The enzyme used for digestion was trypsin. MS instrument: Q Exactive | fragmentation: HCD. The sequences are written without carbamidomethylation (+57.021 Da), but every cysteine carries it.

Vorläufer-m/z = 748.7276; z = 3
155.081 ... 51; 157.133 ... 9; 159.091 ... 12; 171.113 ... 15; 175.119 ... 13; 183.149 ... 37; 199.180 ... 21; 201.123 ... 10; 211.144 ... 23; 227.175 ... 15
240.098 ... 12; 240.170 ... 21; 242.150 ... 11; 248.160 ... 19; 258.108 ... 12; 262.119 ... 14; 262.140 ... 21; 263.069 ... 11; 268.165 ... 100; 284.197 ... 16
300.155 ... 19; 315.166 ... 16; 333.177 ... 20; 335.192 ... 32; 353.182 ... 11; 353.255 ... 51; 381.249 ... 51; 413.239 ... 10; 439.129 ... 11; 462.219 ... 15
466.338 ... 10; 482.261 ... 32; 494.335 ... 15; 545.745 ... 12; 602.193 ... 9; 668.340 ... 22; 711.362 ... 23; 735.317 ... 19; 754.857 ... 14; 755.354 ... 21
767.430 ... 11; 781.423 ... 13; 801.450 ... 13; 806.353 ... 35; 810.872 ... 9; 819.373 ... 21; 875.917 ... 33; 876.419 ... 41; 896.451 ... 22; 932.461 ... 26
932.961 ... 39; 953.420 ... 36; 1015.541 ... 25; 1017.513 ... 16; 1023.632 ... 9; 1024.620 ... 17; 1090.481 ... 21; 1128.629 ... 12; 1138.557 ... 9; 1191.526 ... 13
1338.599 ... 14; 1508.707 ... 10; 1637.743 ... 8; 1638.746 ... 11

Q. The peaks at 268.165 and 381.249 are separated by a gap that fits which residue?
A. The step is 113.084; leucine or isoleucine (L/I) has residue mass 113.084 and matches it.

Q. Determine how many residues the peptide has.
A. 21 amino acid residues.

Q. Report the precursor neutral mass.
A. It is 2243.161 Da, since (m/z − 1.00728) × 3 gives that value.

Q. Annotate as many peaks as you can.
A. {"155.081": "int. PG", "171.113": "int. GI", "183.149": "a2", "199.180": "int. II-CO", "211.144": "b2", "227.175": "int. II", "240.170": "a3", "262.140": "y2", "268.165": "b3", "284.197": "int. GII", "300.155": "int. IEG", "315.166": "y3-H2O", "333.177": "y3", "353.255": "a4", "381.249": "b4", "413.239": "int. IIEG", "462.219": "y4", "466.338": "a5", "494.335": "b5", "545.745": "y10 2+", "735.317": "y7", "754.857": "y14 2+", "755.354": "y14 2+ iso1", "806.353": "y8", "819.373": "y15 2+", "875.917": "y16 2+", "876.419": "y16 2+ iso1", "932.461": "y17 2+", "932.961": "y17 2+ iso1", "953.420": "y9", "1017.513": "y19 2+", "1090.481": "y10", "1191.526": "y11", "1338.599": "y12", "1508.707": "y14", "1637.743": "y15", "1638.746": "y15 iso1"}

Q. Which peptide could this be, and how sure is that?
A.
  LPGIIIEGLFTHFASADEADK - almost certain